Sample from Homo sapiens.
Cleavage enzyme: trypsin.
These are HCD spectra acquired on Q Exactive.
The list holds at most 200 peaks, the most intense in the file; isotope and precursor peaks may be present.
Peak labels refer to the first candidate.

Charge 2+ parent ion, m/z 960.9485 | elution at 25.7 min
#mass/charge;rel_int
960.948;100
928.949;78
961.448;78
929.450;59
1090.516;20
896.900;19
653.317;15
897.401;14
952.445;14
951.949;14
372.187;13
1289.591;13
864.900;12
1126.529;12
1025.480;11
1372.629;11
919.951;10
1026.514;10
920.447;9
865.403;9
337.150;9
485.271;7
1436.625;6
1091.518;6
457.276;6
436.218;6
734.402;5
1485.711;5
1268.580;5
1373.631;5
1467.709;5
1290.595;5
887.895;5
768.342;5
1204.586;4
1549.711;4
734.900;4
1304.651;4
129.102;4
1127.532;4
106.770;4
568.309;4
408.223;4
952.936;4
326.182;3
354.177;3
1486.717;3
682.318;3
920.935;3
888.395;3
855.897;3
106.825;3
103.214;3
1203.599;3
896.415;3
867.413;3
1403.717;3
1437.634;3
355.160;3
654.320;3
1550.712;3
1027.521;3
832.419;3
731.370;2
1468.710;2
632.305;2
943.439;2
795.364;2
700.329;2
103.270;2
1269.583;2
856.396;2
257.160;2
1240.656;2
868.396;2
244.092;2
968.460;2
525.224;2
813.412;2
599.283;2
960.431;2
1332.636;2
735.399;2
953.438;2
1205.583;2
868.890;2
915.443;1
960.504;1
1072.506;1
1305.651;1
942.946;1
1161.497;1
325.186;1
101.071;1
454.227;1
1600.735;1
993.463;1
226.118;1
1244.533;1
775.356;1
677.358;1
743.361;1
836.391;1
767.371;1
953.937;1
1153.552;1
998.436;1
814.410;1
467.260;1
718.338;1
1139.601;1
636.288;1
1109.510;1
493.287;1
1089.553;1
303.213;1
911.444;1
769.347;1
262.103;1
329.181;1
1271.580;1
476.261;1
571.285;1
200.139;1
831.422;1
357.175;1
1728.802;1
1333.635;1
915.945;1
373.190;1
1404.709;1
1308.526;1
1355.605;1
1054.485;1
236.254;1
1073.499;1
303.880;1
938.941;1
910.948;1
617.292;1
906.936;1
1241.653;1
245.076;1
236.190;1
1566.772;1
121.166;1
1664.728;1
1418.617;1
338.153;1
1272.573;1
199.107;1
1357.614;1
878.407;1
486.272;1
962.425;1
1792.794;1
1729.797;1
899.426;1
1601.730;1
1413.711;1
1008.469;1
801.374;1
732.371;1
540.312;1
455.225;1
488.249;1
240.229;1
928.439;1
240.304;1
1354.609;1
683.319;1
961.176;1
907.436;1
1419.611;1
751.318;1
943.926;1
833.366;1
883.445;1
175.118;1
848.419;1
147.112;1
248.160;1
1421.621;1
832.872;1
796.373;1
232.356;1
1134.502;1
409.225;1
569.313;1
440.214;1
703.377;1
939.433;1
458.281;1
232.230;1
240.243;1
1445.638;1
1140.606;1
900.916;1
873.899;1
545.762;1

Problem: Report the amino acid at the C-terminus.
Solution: Lysine (K)

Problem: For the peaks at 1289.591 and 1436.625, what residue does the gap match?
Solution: The distance between the peaks is 147.034, which fits the residue mass of methionine (M) with oxidation, 147.035.

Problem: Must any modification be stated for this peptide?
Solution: Yep: oxidation on M6, carbamidomethylation on C13 and oxidation to kynurenine on W14.

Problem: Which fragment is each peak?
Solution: 129.10: y1-H2O; 147.11: y1; 244.09: int. GAD; 257.16: b3; 303.21: y2; 354.18: b4-H2O; 355.16: b4-NH3; 357.18: int. GADI; 372.19: b4; 373.19: b4 13C; 457.28: a5; 458.28: a5 13C; 467.26: b5-H2O; 476.26: y3-NH3; 485.27: b5; 486.27: b5 13C; 493.29: y3; 568.31: b6-CH4SO; 569.31: b6-CH4SO 13C; 632.31: b6; 636.29: y4-NH3; 653.32: y4; 654.32: y4 13C; 731.37: b7-CH4SO; 732.37: b7-CH4SO 13C; 743.36: y12-CH4SO++; 751.32: y5-NH3; 767.37: a7; 768.34: y5; 769.35: y5 13C; 775.36: y12++; 795.36: b7; 796.37: b7 13C; 832.42: b8-CH4SO; 832.87: y13++; 833.37: y13++ 13C; 836.39: y14-CH4SO++; 864.90: y15-CH4SO++; 865.40: y15-CH4SO++ 13C; 867.41: y6; 868.40: y14++; 868.89: y14++ 13C; 878.41: b8-H2O; 887.90: b15++; 888.40: b15++ 13C; 896.42: b8; 896.90: y15++; 897.40: y15++ 13C; 928.95: p-CH4SO++; 929.45: p-CH4SO++ 13C; 951.95: p-H2O++; 952.45: p-H2O++ 13C; 960.95: p++; 961.45: p++ 13C; 968.46: y7; 1025.48: y8; 1054.49: b10; 1089.55: b11-CH4SO; 1109.51: y9-NH3; 1126.53: y9; 1127.53: y9 13C; 1153.55: b11; 1204.59: b12-CH4SO; 1205.58: b12-CH4SO 13C; 1268.58: b12; 1269.58: b12 13C; 1271.58: y10-H2O; 1272.57: y10-H2O 13C; 1289.59: y10; 1290.60: y10 13C; 1372.63: y11-CH4SO; 1373.63: y11-CH4SO 13C; 1418.62: y11-H2O; 1419.61: y11-H2O 13C; 1436.63: y11; 1437.63: y11 13C; 1485.71: y12-CH4SO; 1486.72: y12-CH4SO 13C; 1549.71: y12; 1550.71: y12 13C; 1600.74: y13-CH4SO; 1601.73: y13-CH4SO 13C; 1664.73: y13; 1728.80: y15-CH4SO; 1729.80: y15-CH4SO 13C; 1792.79: y15

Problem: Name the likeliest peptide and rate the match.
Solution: KGADIM[+15.9949]YTGTVDC[+57.0215]W[+3.9949]RK
ID confidence: fairly high

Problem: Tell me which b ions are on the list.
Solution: b3, b4, b5, b6, b7, b8, b10, b11, b12 and b15.